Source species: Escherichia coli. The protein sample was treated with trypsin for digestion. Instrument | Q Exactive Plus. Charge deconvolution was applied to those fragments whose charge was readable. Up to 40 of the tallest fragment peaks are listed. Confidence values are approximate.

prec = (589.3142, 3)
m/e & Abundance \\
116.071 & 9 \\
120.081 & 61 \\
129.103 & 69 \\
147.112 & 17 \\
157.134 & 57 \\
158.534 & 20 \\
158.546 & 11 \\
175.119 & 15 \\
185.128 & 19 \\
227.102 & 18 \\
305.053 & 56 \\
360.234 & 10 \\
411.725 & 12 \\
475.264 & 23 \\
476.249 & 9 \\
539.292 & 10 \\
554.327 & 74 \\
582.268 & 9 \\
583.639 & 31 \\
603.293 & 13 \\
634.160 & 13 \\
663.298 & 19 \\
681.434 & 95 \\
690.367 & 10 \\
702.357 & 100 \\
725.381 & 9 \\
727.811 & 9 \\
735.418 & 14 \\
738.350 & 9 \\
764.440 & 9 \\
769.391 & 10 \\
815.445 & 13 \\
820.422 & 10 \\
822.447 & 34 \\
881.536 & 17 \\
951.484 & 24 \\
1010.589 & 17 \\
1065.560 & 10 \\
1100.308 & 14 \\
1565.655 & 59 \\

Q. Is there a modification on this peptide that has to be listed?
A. No, none.

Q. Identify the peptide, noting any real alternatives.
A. KGMASGAVIESFLDKGR
How sure: near certain
Close rivals: nothing close

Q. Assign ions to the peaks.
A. 175.119 -> y1 +R, 360.234 -> y3 +KG, 475.264 -> y4 +D, 735.418 -> y6 +FL, 822.447 -> y7 +S, 411.725 -> y7++, 951.484 -> y8 +E, 476.249 -> y8++, 725.381 -> y14++, 603.293 -> b7, 702.357 -> b8 +V, 815.445 -> b9 +I, 583.639 -> prec-NH3+++, 120.081 -> imm. F

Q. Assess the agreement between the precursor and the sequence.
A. Using the theoretical m/z of 589.3137, one obtains an error of +0.9 ppm.

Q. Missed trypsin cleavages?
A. Cleavage did not occur after K1 and K15; the total is 2.

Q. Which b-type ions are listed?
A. b7, b8 and b9.